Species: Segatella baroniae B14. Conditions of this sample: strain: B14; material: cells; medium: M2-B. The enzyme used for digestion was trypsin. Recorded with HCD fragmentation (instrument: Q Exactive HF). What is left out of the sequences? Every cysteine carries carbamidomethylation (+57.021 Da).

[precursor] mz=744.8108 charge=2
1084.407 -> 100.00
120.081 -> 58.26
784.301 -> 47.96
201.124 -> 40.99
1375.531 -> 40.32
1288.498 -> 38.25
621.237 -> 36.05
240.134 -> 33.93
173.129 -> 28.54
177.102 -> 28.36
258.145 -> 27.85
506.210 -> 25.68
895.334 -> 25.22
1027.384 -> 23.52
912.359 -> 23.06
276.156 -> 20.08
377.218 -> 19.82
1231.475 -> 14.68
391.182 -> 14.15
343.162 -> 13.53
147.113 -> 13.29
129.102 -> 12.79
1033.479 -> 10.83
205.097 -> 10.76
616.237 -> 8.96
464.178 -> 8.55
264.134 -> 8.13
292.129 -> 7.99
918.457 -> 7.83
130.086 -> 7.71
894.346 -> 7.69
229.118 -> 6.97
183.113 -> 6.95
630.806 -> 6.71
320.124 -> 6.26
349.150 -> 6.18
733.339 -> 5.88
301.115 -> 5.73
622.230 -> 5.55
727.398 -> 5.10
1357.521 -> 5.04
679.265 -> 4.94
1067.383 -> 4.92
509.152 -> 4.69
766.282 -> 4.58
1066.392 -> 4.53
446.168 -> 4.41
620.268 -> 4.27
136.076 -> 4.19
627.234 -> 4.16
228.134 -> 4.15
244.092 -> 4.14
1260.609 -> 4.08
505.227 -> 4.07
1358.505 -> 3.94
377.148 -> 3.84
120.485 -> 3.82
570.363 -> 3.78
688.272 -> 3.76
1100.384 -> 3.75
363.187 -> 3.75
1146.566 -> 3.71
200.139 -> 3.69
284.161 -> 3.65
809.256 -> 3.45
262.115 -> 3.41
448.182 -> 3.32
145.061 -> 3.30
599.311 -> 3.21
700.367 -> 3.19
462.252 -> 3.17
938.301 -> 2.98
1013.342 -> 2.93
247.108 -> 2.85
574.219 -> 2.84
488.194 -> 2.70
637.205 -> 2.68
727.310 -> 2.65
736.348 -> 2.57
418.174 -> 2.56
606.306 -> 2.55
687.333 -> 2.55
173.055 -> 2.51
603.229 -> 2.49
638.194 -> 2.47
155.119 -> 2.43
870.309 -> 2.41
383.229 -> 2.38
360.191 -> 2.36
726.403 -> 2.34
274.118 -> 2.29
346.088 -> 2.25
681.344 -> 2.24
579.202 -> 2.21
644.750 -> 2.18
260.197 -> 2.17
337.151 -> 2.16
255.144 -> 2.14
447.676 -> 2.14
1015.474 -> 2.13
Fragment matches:
- 120.081: imm(F)
- 129.102: y1-H2O+
- 130.086: y1-NH3+
- 136.076: imm(Y)
- 145.061: int(SG)
- 147.113: y1+
- 173.055: int(GD)
- 173.129: a2+
- 177.102: int(GF-CO)
- 183.113: b2-H2O+
- 201.124: b2+
- 205.097: int(GF)
- 240.134: b3-H2O+
- 244.092: int(DQ)
- 258.145: b3+
- 264.134: int(QY-CO)
- 276.156: y2+
- 292.129: int(QY)
- 301.115: int(GDQ)
- 320.124: int(FGD)
- 346.088: int(DDD)
- 349.150: int(SGFG)
- 377.148: int(GFGD)
- 391.182: y3+
- 447.676: y7-H2O++
- 448.182: int(FGDQ)
- 464.178: int(GDQY)
- 488.194: y4-H2O+
- 506.210: y4+
- 509.152: int(YDDD)
- 603.229: y5-H2O+
- 616.237: y10++
- 621.237: y5+
- 644.750: y11++
- 679.265: y12-H2O++
- 688.272: y12++
- 784.301: y6+
- 894.346: y7-H2O+
- 895.334: y7-NH3+
- 912.359: y7+
- 1027.384: y8+
- 1066.392: y9-H2O+
- 1067.383: y9-NH3+
- 1084.407: y9+
- 1231.475: y10+
- 1288.498: y11+
- 1357.521: y12-H2O+
- 1358.505: y12-NH3+
- 1375.531: y12+
Possible identities:
* ISGFGDQYDDDEK, 0.99
Modified residues: none | Chemical formula: C63H89N15O27 | Calculated mass: 1487.6052 Da | Cleavages seen: 12 of 12 | From protein: Putative lipoprotein (PBR_2737, D8DZ24) | Residues: 173-185 | Taxon: Segatella baroniae | Precursor neutral mass: 1487.607 Da | Residues the ladder does not order: none